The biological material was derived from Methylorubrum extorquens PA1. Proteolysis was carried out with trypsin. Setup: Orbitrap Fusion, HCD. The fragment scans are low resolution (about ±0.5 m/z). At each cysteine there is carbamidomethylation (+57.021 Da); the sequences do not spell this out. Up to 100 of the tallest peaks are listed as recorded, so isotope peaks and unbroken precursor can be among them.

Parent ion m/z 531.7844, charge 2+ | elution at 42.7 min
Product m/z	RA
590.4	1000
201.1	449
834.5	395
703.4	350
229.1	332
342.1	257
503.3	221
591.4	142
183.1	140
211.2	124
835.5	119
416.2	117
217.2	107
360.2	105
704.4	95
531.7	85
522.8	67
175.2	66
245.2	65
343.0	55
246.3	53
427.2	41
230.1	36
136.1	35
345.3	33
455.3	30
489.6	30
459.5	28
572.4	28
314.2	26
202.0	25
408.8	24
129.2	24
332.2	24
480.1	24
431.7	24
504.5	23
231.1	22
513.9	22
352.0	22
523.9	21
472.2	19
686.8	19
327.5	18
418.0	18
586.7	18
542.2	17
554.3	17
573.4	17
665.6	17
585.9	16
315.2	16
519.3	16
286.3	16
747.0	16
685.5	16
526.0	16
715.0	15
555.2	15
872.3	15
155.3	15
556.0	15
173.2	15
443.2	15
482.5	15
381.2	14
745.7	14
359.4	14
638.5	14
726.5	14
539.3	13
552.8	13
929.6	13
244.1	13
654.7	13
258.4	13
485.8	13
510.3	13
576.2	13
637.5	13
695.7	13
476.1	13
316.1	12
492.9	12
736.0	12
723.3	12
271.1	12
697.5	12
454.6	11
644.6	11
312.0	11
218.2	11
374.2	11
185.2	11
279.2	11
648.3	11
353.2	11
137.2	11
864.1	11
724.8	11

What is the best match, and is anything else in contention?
{"EVMLSSGIAR": "99%"}

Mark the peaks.
175.2 = y1 | 416.2 = y4 | 503.3 = y5 | 590.4 = y6 | 703.4 = y7 | 834.5 = y8 | 229.1 = b2 | 360.2 = b3 | 572.4 = y6-H2O | 408.8 = y8-H2O^2 | 211.2 = b2-H2O | 342.1 = b3-H2O | 455.3 = b4-H2O | 201.1 = a2 | 332.2 = a3 | 522.8 = precursor-H2O^2 | 591.4 = y6 M+1 | 835.5 = y8 M+1

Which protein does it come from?
DUF2059 domain-containing protein (KEC54_12955, A0AAX3WLF7), residues 70 to 79 (not unique: other genes encoding it, 2).